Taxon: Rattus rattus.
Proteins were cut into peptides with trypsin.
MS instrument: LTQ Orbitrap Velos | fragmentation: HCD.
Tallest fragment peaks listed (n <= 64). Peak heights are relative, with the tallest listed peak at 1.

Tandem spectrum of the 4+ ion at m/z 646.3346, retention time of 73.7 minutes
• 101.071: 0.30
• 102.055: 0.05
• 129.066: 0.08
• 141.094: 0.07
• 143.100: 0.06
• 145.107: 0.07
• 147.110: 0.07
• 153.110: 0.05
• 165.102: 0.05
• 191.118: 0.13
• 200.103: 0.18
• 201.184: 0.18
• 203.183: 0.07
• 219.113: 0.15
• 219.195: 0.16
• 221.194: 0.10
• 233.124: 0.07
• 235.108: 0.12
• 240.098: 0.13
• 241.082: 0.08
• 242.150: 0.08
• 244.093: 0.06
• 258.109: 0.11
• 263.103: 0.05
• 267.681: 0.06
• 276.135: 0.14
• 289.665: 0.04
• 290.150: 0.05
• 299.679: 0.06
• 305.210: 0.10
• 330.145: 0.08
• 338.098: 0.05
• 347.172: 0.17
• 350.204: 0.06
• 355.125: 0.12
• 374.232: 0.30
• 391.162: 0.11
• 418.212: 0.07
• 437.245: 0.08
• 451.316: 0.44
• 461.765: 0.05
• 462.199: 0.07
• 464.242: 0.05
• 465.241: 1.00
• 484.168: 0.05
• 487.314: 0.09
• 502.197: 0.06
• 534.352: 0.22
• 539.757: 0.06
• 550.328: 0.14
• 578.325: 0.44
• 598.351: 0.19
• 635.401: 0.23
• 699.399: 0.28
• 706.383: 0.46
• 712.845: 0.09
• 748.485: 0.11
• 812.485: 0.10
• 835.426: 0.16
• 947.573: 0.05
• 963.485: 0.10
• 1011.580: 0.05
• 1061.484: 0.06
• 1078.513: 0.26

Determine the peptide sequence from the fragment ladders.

The precursor sits at m/z 646.3346 with charge 4+, so the neutral mass is 2581.309 Da.

y ions read from the C-terminal end; the starting point is water plus a proton (19.018):
y1 451.316: +432.298 = K(+304.21)
y2 598.351: +147.035 = M(+15.99)
y3 699.399: +101.048 = T
y4 812.485: +113.086 = L/I
y6 1011.580: +199.095 = a gap, perhaps A + Q
Last y -> MH+ (whole peptide): 1570.74 = unidentified residues

b fragments, read from the N-terminus, starting with one proton (1.007):
b1 465.241: +464.234 = C(+57.02) with the terminal +304.21
b2 578.325: +113.084 = L/I
b3 706.383: +128.058 = Q
b4 835.426: +129.043 = E
b5 963.485: +128.059 = Q
b6 1078.513: +115.028 = D

Between the cleavages of b 1078.513 and y 1011.580, by the precursor mass: 493.23 = unidentified residues

From these steps alone: [+304.2054]-C[+57.0215]LQEQD<493.23><199.095>LTM[+15.9949]K[+304.2054]. L = Leu or Ile.

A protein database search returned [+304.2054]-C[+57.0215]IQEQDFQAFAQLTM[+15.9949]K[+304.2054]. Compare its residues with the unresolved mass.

FQAF accounts for the 493.23 gap (calc. 493.233).
AQ accounts for the 199.095 gap (calc. 199.096).
Calculated mass 2581.313 Da; observed 2581.309 Da.

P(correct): 99%
What each peak is: 465.241 is b(1), 706.383 is b(3), 578.325 is b(2), 451.316 is y(1), 101.071 is imm. Q, 699.399 is y(3), 1078.513 is b(6), 635.401 is y(3)-CH4SO, 534.352 is y(2)-CH4SO, 598.351 is y(2), 200.103 is int. QA, 347.172 is int. FQA, 835.426 is b(4), 219.113 is int. AF, 276.135 is int. FQ, 550.328 is a(2), 191.118 is int. AF-CO, 240.098 is int. QE-H2O, 235.108 is int. DF-CO, 258.109 is int. QE, 748.485 is y(4)-CH4SO, 391.162 is int. QDF, 963.485 is b(5), 305.210 is whole tag, 812.485 is y(4), 437.245 is a(1), 242.150 is int. IQ, 418.212 is int. QAFA, 462.199 is int. DFQA, 244.093 is int. QD, 1061.484 is b(6)-NH3, 350.204 is y(3) 2+, 267.681 is y(2)-CH4SO 2+, 299.679 is y(2) 2+, 102.055 is imm. E, 263.103 is int. DF, 947.573 is y(6)-CH4SO, 1011.580 is y(6), 290.150 is int. AFA, 461.765 is y(5)-H2O 2+